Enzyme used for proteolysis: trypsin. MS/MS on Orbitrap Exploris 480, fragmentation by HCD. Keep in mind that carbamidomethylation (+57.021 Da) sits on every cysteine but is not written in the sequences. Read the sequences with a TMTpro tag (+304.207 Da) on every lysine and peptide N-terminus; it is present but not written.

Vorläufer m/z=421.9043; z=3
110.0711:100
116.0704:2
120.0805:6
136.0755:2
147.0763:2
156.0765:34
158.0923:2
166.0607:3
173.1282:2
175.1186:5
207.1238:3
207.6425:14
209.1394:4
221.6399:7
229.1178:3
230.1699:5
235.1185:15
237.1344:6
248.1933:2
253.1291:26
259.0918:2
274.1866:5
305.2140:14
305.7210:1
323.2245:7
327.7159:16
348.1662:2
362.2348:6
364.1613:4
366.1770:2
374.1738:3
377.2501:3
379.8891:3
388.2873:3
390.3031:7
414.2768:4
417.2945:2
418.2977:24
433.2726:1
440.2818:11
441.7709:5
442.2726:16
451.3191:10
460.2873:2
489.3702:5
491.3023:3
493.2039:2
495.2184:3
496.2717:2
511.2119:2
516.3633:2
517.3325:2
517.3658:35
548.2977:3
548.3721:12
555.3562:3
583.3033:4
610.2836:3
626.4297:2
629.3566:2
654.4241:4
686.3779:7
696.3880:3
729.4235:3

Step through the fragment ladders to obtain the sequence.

Precursor record: m/z 421.9043 | charge 3+ | neutral mass 1262.691 Da.

y series, C-terminal end first, starting from the mass of water plus a proton (19.018):
y1 156.0765: +137.0587 = H
y2 253.1291: +97.0526 = P
y4 511.2119: +258.0828 = possibly E + E
y5 610.2836: +99.0717 = V
Subtract the last y ion from the whole peptide (MH+): 653.41 = an unassigned stretch

Stepping through the b ions from the N-terminus, beginning from a proton (1.007):
b1 418.2977: +417.2904 = L/I with the terminal +304.21
b2 517.3658: +99.0681 = V
b3 654.4241: +137.0583 = H

Together the steps give LVHV[gap 258.0828]PH, with each open stretch written as its mass. Each L may be isoleucine.

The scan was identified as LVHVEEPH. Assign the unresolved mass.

EE weighs 258.085, for the gap of 258.0828.
Whole peptide: calculated 1262.694 Da, measured 1262.691.

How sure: 99%
Fragment annotation: 156.0765 = y1; 253.1291 = y2; 511.2119 = y4; 610.2836 = y5; 374.1738 = y6^2; 418.2977 = b1; 517.3658 = b2; 654.4241 = b3; 327.7159 = b3^2; 377.2501 = b4^2; 441.7709 = b5^2; 235.1185 = y2-H2O; 364.1613 = y3-H2O; 493.2039 = y4-H2O; 390.3031 = a1; 489.3702 = a2; 626.4297 = a3; 209.1394 = int(VH-CO); 229.1178 = int(VE); 237.1344 = int(VH); 259.0918 = int(EE); 348.1662 = int(HVE-H2O); 366.1770 = int(HVE); 495.2184 = int(HVEE); 110.0711 = H immonium; 305.2140 = cleaved tag